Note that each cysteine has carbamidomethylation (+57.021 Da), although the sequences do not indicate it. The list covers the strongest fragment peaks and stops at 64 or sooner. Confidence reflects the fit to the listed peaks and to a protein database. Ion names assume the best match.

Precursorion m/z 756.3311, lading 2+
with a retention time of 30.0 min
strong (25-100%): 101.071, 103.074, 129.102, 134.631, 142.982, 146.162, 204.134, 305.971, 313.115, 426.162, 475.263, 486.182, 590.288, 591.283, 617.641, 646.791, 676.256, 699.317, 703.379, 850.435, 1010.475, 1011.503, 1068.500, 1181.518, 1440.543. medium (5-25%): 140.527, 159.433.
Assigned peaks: y10 at 1181.518, y2 at 204.134, y6 at 703.379, y7 at 850.435, y4 at 475.263, imm. Q at 101.071, y11-NH3^2+ at 646.791, y5 at 590.288, y8 at 1010.475, y1-H2O at 129.102, y10^2+ at 591.283, b3-H2O at 313.115
Putative peptide: DSQGNCFIDRDGK
Estimated probability: 0.99
Competing matches: none in contention
Mods: only the fixed ones; Molecular formula: C60H94N20O24S; Precursor mass error: +0.4 ppm; Intensity explained: 53%; Cleavages seen: 7 of 12; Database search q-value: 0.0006

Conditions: The sample was taken from Homo sapiens. Digest: trypsin. Note that the instrument was Q Exactive HF.